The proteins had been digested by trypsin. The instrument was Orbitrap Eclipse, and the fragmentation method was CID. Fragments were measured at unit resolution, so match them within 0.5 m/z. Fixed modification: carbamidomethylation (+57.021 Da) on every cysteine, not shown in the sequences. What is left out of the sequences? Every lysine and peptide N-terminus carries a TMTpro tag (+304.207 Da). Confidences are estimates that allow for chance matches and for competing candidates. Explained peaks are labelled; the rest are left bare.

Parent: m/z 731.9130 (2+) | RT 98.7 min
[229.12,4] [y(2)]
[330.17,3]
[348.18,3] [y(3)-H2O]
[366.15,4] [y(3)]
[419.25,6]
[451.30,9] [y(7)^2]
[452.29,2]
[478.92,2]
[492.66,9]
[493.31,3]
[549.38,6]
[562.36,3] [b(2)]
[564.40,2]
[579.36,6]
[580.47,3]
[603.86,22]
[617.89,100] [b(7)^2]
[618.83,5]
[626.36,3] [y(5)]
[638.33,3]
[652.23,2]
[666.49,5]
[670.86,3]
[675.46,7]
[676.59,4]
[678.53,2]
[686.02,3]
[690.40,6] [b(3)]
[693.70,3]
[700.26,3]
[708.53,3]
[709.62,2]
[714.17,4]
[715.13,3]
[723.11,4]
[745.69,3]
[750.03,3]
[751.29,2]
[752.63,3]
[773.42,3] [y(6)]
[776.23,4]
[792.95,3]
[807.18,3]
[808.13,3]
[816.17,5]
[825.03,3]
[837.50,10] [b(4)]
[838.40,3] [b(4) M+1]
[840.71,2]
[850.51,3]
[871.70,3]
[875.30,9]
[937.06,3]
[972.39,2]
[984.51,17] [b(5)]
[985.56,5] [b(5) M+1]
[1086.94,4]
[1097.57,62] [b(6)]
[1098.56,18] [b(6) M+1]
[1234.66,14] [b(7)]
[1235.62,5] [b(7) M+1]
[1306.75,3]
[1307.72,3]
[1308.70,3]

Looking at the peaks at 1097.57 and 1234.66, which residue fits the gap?
Measured gap 137.09 versus residue mass 137.06: a match to histidine (H).

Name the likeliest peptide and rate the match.
WAQFFIHPL (prob. 99%)